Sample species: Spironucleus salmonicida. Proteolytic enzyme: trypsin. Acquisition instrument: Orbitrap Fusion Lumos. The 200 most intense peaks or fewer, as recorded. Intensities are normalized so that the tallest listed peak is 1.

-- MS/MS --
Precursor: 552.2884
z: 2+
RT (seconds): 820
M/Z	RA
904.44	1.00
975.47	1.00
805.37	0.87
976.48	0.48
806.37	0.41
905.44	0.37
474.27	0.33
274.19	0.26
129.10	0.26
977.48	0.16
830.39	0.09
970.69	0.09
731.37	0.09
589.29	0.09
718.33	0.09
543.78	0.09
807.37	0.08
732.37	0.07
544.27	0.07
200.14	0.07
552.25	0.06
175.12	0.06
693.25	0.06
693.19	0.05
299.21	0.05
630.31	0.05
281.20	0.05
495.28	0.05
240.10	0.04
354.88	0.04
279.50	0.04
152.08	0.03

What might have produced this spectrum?
KAVSEDAEVR (high, 99%)

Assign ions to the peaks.
175.12 y1 | 200.14 b2 | 274.19 y2 | 281.20 b3-18 | 299.21 b3 | 474.27 y4 | 543.78 precursor-17(2+) | 544.27 precursor-17(2+) M+1 | 589.29 y5 | 630.31 b6 | 718.33 y6 | 805.37 y7 | 806.37 y7 M+1 | 807.37 y7 M+2 | 830.39 b8 | 904.44 y8 | 905.44 y8 M+1 | 975.47 y9 | 976.48 y9 M+1 | 977.48 y9 M+2

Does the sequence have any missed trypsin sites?
1 found, after K1.

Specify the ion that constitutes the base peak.
m/z 904.44, ion y8, the last 8 residues (VSEDAEVR), charge 1+.

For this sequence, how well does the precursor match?
The deviation from the calculated m/z of 552.2882 is +0.4 ppm.

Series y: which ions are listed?
y1, y2, y4, y5, y6, y7, y8 and y9.